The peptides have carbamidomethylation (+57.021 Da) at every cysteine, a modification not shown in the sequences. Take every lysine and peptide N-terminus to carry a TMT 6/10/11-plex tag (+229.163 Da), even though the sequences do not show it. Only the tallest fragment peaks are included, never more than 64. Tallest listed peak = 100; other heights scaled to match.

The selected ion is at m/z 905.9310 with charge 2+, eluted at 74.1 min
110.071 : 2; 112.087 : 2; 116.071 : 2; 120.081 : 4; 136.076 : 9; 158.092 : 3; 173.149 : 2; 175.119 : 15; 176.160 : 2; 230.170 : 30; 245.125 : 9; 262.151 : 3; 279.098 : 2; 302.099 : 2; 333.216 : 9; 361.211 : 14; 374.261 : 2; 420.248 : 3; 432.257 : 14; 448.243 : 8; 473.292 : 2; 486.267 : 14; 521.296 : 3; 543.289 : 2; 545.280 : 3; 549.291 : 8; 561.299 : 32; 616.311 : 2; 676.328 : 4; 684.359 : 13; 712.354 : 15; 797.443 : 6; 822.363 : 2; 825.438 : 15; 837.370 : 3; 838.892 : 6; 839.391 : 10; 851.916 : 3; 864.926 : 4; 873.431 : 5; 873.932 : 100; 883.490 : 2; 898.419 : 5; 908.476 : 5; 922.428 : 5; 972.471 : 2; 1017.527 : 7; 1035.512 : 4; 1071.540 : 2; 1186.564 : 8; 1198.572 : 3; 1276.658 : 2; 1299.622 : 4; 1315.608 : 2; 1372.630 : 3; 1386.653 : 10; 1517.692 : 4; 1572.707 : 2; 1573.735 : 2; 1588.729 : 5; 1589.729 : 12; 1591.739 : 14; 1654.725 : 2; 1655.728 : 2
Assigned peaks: 112.087 [Imm-R-NH3]; 136.076 [Imm-Y]; 158.092 [y1-NH3]; 175.119 [y1]; 230.170 [whole tag]; 245.125 [y2-NH3]; 262.151 [y2]; 302.099 [int. DEG]; 333.216 [a1]; 361.211 [b1]; 420.248 [a2]; 432.257 [y4]; 448.243 [b2]; 521.296 [a3]; 543.289 [y5-H2O]; 549.291 [b3]; 561.299 [y5]; 676.328 [y6]; 684.359 [a4]; 712.354 [b4]; 797.443 [a5]; 822.363 [y7-NH3]; 825.438 [b5]; 839.391 [y7]; 873.932 [p-CH4SO++]; 908.476 [b6-CH4SO]; 922.428 [y8-CH4SO]; 972.471 [b6]; 1035.512 [y9-CH4SO]; 1071.540 [b7-CH4SO]; 1186.564 [b8-CH4SO]; 1198.572 [y10-CH4SO]; 1299.622 [y11-CH4SO]; 1315.608 [b9-CH4SO]; 1372.630 [b10-CH4SO]; 1386.653 [y12-CH4SO]
Rank 1: MSTYLM(ox)YDEGLSR [0.99]
Modified residues: oxidation on M6
Calculated mass: 1809.8480 Da
Precursor error: -0.3 ppm
Neutral mass: 1809.847 Da
Residues the ladder does not order: G10-L11

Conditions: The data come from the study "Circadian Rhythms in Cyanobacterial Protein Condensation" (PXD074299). Sample organism: Synechococcus elongatus PCC 7942 = FACHB-805. Sample conditions: strain: PCC 7942; time: dawn; extract: insoluble pellet fraction. The protein sample was treated with trypsin for digestion. Fragment spectra were generated by HCD and measured on Orbitrap Fusion Lumos.